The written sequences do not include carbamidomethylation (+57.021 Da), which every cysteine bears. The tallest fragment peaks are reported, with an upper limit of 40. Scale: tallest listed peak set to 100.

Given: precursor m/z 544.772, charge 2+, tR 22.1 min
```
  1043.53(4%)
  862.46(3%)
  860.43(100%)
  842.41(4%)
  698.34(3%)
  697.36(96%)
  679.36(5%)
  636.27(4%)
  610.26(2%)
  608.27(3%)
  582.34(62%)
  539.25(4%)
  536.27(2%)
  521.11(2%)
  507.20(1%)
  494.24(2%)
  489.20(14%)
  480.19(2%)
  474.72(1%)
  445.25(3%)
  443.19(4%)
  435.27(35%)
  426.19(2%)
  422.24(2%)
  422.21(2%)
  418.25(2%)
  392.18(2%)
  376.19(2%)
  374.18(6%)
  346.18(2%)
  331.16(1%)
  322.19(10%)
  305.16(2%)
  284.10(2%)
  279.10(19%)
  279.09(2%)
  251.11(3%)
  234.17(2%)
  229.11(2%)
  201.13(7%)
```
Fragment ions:
ion	m/z
y2 +FR	322.19
y3 +L	435.27
y4 +F	582.34
y5 +D	697.36
y6 +Y	860.43
b3 +EVY	392.18
b4 +D	507.20
y2-NH3	305.16
y5-H2O	679.36
y6-H2O	842.41
y6-NH3^2+	422.21
b4-H2O	489.20
b5-H2O	636.27
a2	201.13
YD internal	279.10
DFL internal	376.19
YDFL internal	539.25
ID: EVYDFLFR
Confidence: secure, 99%
Mods: none
Matched intensity: 87%
Bond coverage: 5 of 7
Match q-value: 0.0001
Protein: Beta-lactamase domain protein (Amuc_0238, B2UMD2)
Residues: 303-310
Organism: Akkermansia muciniphila
Neutral mass: 1087.529 Da
Order not shown by the fragments: E1-V2, F7-R8

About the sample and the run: Source species: Akkermansia muciniphila ATCC BAA-835. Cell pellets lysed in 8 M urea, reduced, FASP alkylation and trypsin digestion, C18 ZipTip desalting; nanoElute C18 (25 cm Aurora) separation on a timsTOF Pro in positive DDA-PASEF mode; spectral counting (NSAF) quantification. Experimental condition: strain: ATCC BAA-835; treatment: monoculture; medium: BHI base medium; material: cell pellet; time: 24 h. Proteins were cut into peptides with trypsin. The peptides were measured on timsTOF Pro.